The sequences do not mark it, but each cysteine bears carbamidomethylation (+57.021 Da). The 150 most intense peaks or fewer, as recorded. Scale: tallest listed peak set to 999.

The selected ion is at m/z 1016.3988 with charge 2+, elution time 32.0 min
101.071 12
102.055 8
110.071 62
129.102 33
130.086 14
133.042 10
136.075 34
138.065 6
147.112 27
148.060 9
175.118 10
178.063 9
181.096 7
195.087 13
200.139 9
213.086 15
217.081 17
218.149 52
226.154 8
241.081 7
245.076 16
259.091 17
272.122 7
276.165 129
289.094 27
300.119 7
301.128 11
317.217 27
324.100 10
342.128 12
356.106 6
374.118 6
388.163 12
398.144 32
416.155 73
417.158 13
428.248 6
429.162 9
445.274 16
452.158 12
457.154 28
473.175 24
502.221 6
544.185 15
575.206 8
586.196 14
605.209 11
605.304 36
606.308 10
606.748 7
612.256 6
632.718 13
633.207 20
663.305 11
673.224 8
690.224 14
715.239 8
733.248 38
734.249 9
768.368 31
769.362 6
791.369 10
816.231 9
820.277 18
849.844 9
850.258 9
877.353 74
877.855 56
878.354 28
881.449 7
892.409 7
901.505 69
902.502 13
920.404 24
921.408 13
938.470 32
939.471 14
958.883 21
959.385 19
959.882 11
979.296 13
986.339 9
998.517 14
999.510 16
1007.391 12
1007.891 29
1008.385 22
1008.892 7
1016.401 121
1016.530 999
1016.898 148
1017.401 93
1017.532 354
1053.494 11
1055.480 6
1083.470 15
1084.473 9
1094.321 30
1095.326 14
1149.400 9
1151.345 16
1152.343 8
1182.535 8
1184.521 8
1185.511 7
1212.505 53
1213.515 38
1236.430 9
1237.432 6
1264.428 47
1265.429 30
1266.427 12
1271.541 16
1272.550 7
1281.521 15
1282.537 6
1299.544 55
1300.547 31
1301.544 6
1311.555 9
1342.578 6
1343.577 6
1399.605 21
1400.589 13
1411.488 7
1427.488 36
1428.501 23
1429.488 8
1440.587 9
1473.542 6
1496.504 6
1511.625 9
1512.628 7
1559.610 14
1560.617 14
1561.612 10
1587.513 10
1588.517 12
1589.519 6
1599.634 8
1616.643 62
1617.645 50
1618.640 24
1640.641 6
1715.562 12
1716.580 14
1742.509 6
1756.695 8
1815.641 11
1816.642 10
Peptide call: DYHGCGCEDGLYCQVAK - very high, 99%
Elemental formula: C83H122N24O30S3; Monoisotopic mass: 2030.7921 Da; Source protein: Uncharacterized protein LOC116296195 (LOC116296195, A0A6P8I5M2); Location: 71-87; Neutral mass: 2030.783 Da; Residues whose order the peaks leave open: none
Identified fragments: 147.112: y1+, 218.149: y2+, 317.217: y3+, 445.274: y4+, 605.304: y5+, 768.368: y6+, 881.449: y7+, 938.470: y8+, 1053.494: y9+, 1182.535: y10+, 1342.578: y11+, 1559.610: y13+, 1616.643: y14+, 877.353: y15++, 958.883: y16++, 416.155: b3+, 473.175: b4+, 633.207: b5+, 690.224: b6+, 850.258: b7+, 979.296: b8+, 1094.321: b9+, 1151.345: b10+, 1264.428: b11+, 632.718: b11++, 1427.488: b12+, 1587.513: b13+, 129.102: y1-H2O+, 130.086: y1-NH3+, 200.139: y2-H2O+, 428.248: y4-NH3+, 398.144: b3-H2O+, 388.163: a3+, 605.209: a5+, 1236.430: a11+, 1007.391: prec-H2O++, 1007.891: prec-NH3++, 1016.401: prec++, 195.087: int(HG), 217.081: int(ED-CO), 245.076: int(ED), 289.094: int(CQ), 301.128: int(YH), 324.100: int(YC), 452.158: int(YCQ), 101.071: imm. Q, 102.055: imm. E, 110.071: imm. H, 133.042: imm. C(cam), 136.075: imm. Y, 417.158: b3+ isotope, 606.308: y5+ isotope, 877.855: y15++ isotope, 878.354: y15++ 2nd isotope, 939.471: y8+ isotope, 959.385: y16++ isotope, 959.882: y16++ 2nd isotope, 1008.385: prec-NH3++ isotope, 1008.892: prec-NH3++ 2nd isotope, 1016.898: prec++ isotope, 1017.401: prec++ 2nd isotope, 1095.326: b9+ isotope, 1152.343: b10+ isotope, 1237.432: a11+ isotope, 1265.429: b11+ isotope, 1266.427: b11+ 2nd isotope, 1343.577: y11+ isotope, 1428.501: b12+ isotope, 1560.617: y13+ isotope, 1561.612: y13+ 2nd isotope, 1588.517: b13+ isotope, 1589.519: b13+ 2nd isotope, 1617.645: y14+ isotope, 1618.640: y14+ 2nd isotope

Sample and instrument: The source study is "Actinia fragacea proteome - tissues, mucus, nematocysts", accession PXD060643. In terms of species, the sample is from Actinia fragacea. Sample conditions: extract: SDT buffer protein extract, trypsin digest. The peptides result from digestion with trypsin. The mass spectrometer used for acquisition was Q Exactive HF.